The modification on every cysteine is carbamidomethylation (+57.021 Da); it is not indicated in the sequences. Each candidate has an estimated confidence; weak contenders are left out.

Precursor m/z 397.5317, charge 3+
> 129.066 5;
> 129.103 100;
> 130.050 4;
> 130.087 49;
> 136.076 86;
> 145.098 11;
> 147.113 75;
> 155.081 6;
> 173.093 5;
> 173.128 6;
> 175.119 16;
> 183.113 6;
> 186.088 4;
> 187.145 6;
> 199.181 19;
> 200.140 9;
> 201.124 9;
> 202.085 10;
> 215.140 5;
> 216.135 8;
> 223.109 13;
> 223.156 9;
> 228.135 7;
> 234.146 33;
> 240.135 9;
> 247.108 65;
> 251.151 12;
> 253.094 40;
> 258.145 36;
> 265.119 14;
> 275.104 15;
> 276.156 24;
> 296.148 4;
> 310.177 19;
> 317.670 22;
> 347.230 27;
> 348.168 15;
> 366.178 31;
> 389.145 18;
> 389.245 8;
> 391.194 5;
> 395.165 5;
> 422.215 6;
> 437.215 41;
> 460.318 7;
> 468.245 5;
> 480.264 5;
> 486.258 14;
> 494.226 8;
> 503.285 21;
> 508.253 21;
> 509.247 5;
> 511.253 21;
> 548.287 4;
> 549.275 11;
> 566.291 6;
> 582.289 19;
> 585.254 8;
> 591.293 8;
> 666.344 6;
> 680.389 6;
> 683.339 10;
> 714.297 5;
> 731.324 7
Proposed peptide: HDIAATANSYK
Confidence in the match: very high
Molecular formula: C51H79N15O18
Calculated monoisotopic mass: 1189.5728 Da
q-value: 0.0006
Species: Bombyx mori
Observed mass: 1189.573 Da
Order not fixed by the main ion series: H1-D2, N8-S9
Explained peaks: 147.113: y1 | 310.177: y2 | 511.253: y4 | 582.289: y5 | 683.339: y6 | 253.094: b2 | 366.178: b3 | 437.215: b4 | 508.253: b5 | 129.103: y1-H2O | 130.087: y1-NH3 | 494.226: y4-NH3 | 348.168: b3-H2O | 591.293: b6-H2O | 296.148: b6-H2O++ | 145.098: internal AT-CO | 155.081: internal AT-H2O | 173.093: internal AT | 186.088: internal AN | 202.085: internal NS | 136.076: immonium Y

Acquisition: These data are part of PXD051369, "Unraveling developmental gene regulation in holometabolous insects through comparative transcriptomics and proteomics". The sample originates from Bombyx mori. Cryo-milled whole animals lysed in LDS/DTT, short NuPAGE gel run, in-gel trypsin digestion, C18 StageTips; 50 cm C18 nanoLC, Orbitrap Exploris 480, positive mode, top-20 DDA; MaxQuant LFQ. Sample conditions: material: whole animal; time: pupa, day 3 post-pupation; stage: pupa. The digest was prepared with trypsin. Spectra were acquired by HCD fragmentation; the instrument was Orbitrap Exploris 480.